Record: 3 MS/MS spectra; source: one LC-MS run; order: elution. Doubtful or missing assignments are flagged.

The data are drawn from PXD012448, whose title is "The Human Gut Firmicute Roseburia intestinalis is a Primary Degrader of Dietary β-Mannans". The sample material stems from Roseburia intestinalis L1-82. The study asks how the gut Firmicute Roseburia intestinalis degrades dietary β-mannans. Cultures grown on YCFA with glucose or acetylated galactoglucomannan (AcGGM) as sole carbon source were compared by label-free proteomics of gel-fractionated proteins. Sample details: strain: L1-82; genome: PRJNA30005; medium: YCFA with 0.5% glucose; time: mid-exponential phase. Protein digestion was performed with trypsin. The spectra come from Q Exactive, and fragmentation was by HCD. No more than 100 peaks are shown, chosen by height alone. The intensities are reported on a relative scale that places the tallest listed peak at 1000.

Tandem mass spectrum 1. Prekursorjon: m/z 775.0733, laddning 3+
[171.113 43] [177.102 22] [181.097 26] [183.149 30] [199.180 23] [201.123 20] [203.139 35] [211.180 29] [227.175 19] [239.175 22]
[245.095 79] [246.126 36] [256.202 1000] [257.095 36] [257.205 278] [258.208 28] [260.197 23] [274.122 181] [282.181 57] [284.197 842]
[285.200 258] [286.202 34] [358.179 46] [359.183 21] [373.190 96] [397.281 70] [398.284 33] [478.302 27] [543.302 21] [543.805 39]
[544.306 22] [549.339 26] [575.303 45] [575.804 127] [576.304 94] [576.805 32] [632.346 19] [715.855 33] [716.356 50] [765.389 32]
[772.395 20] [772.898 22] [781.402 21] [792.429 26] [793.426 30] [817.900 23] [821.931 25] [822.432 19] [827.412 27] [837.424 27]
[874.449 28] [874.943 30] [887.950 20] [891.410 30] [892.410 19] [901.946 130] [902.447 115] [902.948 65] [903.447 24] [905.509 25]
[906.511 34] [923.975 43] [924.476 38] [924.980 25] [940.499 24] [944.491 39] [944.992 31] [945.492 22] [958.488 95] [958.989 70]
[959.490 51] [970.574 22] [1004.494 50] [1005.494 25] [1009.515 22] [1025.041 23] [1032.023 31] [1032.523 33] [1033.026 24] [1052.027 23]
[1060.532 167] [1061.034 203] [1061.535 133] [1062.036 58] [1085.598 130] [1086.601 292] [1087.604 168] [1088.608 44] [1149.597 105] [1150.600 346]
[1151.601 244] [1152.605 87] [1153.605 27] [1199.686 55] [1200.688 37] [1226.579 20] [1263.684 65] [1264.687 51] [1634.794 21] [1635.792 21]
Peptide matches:
1. LC(cam)VIGTHIDEHRLEELFGIA isolated at M+1 (prob. 0.99)
Modified residues: carbamidomethylation on C2 | Molecular formula: C103H164N28O31S | Calculated monoisotopic mass: 2321.1838 Da | Precursor neutral mass: 2322.198 Da (M+1 peak)
Matched peaks: 203.139: y2+, 1025.041: y18++, 274.122: b2+, 373.190: b3+, 781.402: b7+, 1009.515: b9+, 716.356: b12++, 772.898: b13++, 837.424: b14++, 901.946: b15++, 958.488: b16++, 1032.023: b17++, 1060.532: b18++, 1052.027: b18-NH3++, 246.126: a2+, 902.447: b15++ M+1, 902.948: b15++ M+2, 903.447: b15++ M+3, 958.989: b16++ M+1, 959.490: b16++ M+2, 1032.523: b17++ M+1, 1033.026: b17++ M+2, 1061.034: b18++ M+1, 1061.535: b18++ M+2, 1062.036: b18++ M+3

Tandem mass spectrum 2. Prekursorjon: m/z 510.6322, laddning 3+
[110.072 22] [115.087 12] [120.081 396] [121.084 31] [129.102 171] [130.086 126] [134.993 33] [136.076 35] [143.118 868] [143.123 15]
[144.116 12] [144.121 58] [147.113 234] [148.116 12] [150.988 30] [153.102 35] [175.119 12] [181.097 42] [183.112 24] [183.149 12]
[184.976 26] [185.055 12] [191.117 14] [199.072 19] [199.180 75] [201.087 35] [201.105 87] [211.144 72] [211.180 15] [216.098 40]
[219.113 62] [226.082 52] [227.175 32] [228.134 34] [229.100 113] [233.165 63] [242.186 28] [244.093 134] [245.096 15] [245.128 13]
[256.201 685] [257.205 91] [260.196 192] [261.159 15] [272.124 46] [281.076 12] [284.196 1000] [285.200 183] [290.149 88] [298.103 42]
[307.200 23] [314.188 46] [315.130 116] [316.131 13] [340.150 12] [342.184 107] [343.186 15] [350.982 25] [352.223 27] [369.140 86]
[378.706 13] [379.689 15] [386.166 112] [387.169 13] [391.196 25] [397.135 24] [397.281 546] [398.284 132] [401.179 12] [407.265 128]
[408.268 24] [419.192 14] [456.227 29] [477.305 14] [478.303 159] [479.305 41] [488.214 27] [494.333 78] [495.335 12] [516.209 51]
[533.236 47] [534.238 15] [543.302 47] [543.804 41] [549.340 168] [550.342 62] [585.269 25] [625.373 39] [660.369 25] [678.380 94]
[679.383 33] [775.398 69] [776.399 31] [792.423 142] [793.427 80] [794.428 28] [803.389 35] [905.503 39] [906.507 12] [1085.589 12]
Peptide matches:
1. (cam)-ILIPMINEAAFIK (prob. 0.70)
2. something else (prob. 0.30)
Precursor neutral mass: 1528.875 Da
Matched peaks: 147.113: y1+, 260.196: y2+, 407.265: y3+, 478.303: y4+, 549.340: y5+, 678.380: y6+, 792.423: y7+, 905.503: y8+, 284.196: b2+, 397.281: b3+, 494.333: b4+, 625.373: b5+, 129.102: y1-H2O+, 130.086: y1-NH3+, 242.186: y2-H2O+, 660.369: y6-H2O+, 775.398: y7-NH3+, 143.118: a1+, 256.201: a2+, 183.149: int(IP-CO), 191.117: int(AF-CO), 199.180: int(LI-CO), 201.087: int(EA), 201.105: int(PM-CO), 211.144: int(IP), 216.098: int(NE-CO), 219.113: int(AF), 226.082: int(NE-H2O), 227.175: int(LI), 228.134: int(IN), 229.100: int(PM), 233.165: int(FI-CO), 244.093: int(NE), 261.159: int(FI), 272.124: int(EAA), 290.149: int(AAF), 315.130: int(NEA), 342.184: int(IPM), 386.166: int(NEAA), 419.192: int(EAAF), 456.227: int(PMIN), 488.214: int(MINE), 585.269: int(PMINE), 120.081: immonium F, 121.084: immonium F M+1, 144.121: a1+ M+1, 148.116: y1+ M+1, 245.096: int(NE) M+1, 257.205: a2+ M+1, 285.200: b2+ M+1, 316.131: int(NEA) M+1, 343.186: int(IPM) M+1, 387.169: int(NEAA) M+1, 398.284: b3+ M+1, 408.268: y3+ M+1, 479.305: y4+ M+1, 495.335: b4+ M+1, 550.342: y5+ M+1, 679.383: y6+ M+1, 776.399: y7-NH3+ M+1, 793.427: y7+ M+1, 794.428: y7+ M+2, 906.507: y8+ M+1

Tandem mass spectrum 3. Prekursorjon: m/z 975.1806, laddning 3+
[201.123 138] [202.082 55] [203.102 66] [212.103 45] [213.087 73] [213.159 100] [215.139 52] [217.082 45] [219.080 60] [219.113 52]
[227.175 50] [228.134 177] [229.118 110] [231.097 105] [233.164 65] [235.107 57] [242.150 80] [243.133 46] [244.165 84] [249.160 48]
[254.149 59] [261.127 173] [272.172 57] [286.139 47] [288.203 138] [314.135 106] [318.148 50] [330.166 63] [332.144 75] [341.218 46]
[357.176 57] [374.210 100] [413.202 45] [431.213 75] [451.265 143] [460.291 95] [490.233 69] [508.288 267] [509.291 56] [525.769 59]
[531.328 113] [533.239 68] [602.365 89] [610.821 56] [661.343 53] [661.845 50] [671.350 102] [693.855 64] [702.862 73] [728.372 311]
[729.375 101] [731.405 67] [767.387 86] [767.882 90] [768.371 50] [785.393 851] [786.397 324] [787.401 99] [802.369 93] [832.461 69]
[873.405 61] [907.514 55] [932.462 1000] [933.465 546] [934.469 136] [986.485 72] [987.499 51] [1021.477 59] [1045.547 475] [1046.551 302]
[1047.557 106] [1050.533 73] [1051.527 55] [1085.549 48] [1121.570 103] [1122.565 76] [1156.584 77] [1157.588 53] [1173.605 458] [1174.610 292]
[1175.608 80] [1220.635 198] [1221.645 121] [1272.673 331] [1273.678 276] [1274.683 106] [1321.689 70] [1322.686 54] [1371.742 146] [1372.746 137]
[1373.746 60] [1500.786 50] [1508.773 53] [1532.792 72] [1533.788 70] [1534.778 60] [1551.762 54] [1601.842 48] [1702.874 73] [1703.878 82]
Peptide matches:
1. AKLFAAETAM(ox)AVTTEVVQLFGGYGYIR isolated at M+1 (prob. 0.99)
Modified residues: oxidation on M10 | Molecular formula: C134H208N32O39S | Calculated monoisotopic mass: 2921.4997 Da | Source protein: Acyl-CoA dehydrogenase, C-terminal domain protein (bcd, C7G575) | Precursor neutral mass: 2922.520 Da (M+1 peak)
Matched peaks: 288.203: y2+, 451.265: y3+, 508.288: y4+, 671.350: y5+, 728.372: y6+, 785.393: y7+, 932.462: y8+, 1045.547: y9+, 1173.605: y10+, 1272.673: y11+, 1371.742: y12+, 1500.786: y13+, 1601.842: y14+, 1702.874: y15+, 460.291: b4+, 531.328: b5+, 602.365: b6+, 731.405: b7+, 832.461: b8+, 1050.533: b10+, 525.769: b10++, 1121.570: b11+, 1220.635: b12+, 610.821: b12++, 1321.689: b13+, 661.343: b13++, 1551.762: b15+, 768.371: y7-NH3+, 1156.584: y10-NH3+, 702.862: b14-H2O++, 767.387: b15-H2O++, 767.882: b15-NH3++, 201.123: int(VT), 203.102: int(TT), 213.087: int(ET-H2O), 219.080: int(AM(ox)), 219.113: int(FA), 228.134: int(VQ), 229.118: int(EV), 231.097: int(ET), 242.150: int(QL), 314.135: int(TTE-H2O), 318.148: int(M(ox)AV), 330.166: int(TEV), 332.144: int(TTE), 341.218: int(VQL), 431.213: int(VTTE), 509.291: y4+ M+1, 661.845: b13++ M+1, 729.375: y6+ M+1, 786.397: y7+ M+1, 787.401: y7+ M+2, 933.465: y8+ M+1, 934.469: y8+ M+2, 1046.551: y9+ M+1, 1047.557: y9+ M+2, 1051.527: b10+ M+1, 1122.565: b11+ M+1, 1157.588: y10-NH3+ M+1, 1174.610: y10+ M+1, 1175.608: y10+ M+2, 1221.645: b12+ M+1, 1273.678: y11+ M+1, 1274.683: y11+ M+2, 1322.686: b13+ M+1, 1372.746: y12+ M+1, 1373.746: y12+ M+2, 1703.878: y15+ M+1